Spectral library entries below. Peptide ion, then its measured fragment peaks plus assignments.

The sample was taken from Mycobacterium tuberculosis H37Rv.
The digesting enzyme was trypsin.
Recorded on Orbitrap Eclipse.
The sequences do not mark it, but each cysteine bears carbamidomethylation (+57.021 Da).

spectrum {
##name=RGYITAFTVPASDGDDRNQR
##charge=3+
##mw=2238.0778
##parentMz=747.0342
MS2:
  (119.050 5)
  (120.081 10) (immonium F)
  (129.065 5)
  (129.102 6)
  (130.086 6)
  (133.043 7)
  (147.113 7)
  (157.108 7) (y1-H2O)
  (175.119 16) (y1)
  (181.650 7)
  (181.670 12)
  (195.088 7)
  (197.128 5) (internal VP)
  (199.180 4)
  (215.139 4) (internal IT)
  (227.175 5)
  (272.070 4)
  (272.172 5)
  (287.165 35) (y4++)
  (344.679 60) (y5++)
  (353.184 4)
  (430.703 88) (y7++)
  (430.767 7)
  (455.747 5) (b8++)
  (607.271 5) (y11-NH3++)
  (615.781 22) (y11++)
  (656.326 6)
  (662.367 15) (b6)
  (683.349 100)
  (703.392 9)
  (714.850 6)
  (729.367 6)
  (732.167 7)
  (732.368 8)
  (732.696 11)
  (735.360 6)
  (741.027 11) (precursor-H2O+++)
  (741.362 49) (precursor-NH3+++)
  (809.430 13) (b7)
  (843.375 7) (y7-NH3)
  (858.472 10)
  (875.421 11) (y16++)
  (877.406 6)
  (882.478 5)
  (892.458 14) (b8-H2O)
  (910.477 22) (b8)
  (956.906 6)
  (958.397 6) (y8-NH3)
  (962.481 5)
  (970.539 9)
  (974.492 7)
  (981.550 16) (a9)
  (995.480 6)
  (1009.560 15) (b9)
  (1010.546 10)
  (1042.006 12) (y19++)
  (1045.432 5) (y9-NH3)
  (1071.580 7)
  (1091.522 8)
  (1213.523 19) (y11-NH3)
  (1221.602 5)
  (1230.549 6) (y11)
  (1355.751 7)
  (1379.700 27) (b13)
}
Reliability: firm

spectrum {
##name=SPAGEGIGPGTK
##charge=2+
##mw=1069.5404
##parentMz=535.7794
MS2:
  (110.071 4)
  (129.102 6) (y1-H2O)
  (136.075 5)
  (143.019 3)
  (147.066 4)
  (147.113 8) (y1)
  (149.045 27)
  (157.097 19) (a2)
  (169.097 6)
  (172.798 3)
  (175.119 21)
  (179.566 4)
  (181.656 7)
  (185.092 15) (b2)
  (214.065 4)
  (219.113 5)
  (221.085 14)
  (223.064 9)
  (235.356 5)
  (239.095 4)
  (243.278 4)
  (254.897 5)
  (274.188 19)
  (281.052 100)
  (281.085 8)
  (290.150 6)
  (299.063 78)
  (302.236 4)
  (313.153 5) (b4)
  (337.329 4)
  (341.020 11)
  (344.977 13)
  (359.031 12)
  (402.234 10) (y4)
  (406.718 22)
  (415.039 53)
  (459.258 22) (y5)
  (492.263 29) (y11++)
  (503.112 11)
  (503.760 8)
  (518.271 7)
  (587.811 5)
  (629.366 17) (y7)
  (715.375 18)
  (758.413 5) (y8)
  (812.438 7)
  (815.428 26) (y9)
  (886.468 27) (y10)
}
Reliability: firm